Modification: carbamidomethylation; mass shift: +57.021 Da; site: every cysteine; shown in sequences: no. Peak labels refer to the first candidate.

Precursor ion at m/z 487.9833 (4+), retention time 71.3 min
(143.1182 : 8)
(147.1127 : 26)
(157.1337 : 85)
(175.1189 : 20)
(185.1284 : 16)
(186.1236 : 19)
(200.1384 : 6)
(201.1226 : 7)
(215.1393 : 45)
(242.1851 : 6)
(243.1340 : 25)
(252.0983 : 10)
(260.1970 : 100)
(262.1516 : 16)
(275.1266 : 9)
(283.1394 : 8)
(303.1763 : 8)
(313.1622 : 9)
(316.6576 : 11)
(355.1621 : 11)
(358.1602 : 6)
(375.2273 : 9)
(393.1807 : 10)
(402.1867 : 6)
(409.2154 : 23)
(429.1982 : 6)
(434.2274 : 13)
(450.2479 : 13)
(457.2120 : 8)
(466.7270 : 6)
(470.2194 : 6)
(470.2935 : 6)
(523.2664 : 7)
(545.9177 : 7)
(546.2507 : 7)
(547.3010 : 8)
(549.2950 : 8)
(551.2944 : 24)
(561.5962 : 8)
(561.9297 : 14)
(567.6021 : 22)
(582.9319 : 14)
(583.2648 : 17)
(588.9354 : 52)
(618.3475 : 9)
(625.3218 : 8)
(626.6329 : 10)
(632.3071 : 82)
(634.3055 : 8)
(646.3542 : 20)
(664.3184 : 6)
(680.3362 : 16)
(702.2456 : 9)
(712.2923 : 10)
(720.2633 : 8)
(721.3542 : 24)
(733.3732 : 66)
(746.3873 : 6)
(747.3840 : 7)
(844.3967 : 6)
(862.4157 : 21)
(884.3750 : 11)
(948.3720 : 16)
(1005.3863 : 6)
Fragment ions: 147.1127: y1; 157.1337: a2; 185.1284: b2; 316.6576: y5 2+; 355.1621: internal PEQ; 409.2154: y7 2+; 466.7270: y8 2+; 523.2664: y9 2+; 545.9177: y14 3+; 546.2507: y14 3+ M+1; 588.9354: y15 3+; 626.6329: y16 3+; 632.3071: y5
Best candidate: AIEM[Oxidation]GRDDLDGKPEQMK
Confidence: 99%
Could also be: none found
Modified residues: oxidation on M4 | Molecular formula: C79H133N23O30S2 | Calculated mass: 1947.9030 Da | Observed mass: 1947.904 Da

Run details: Conditions of this sample: organism: Synechococcus; treatment: cyanophage infection. The proteins had been digested by trypsin. Fragmentation was carried out by HCD, with Q Exactive as the instrument.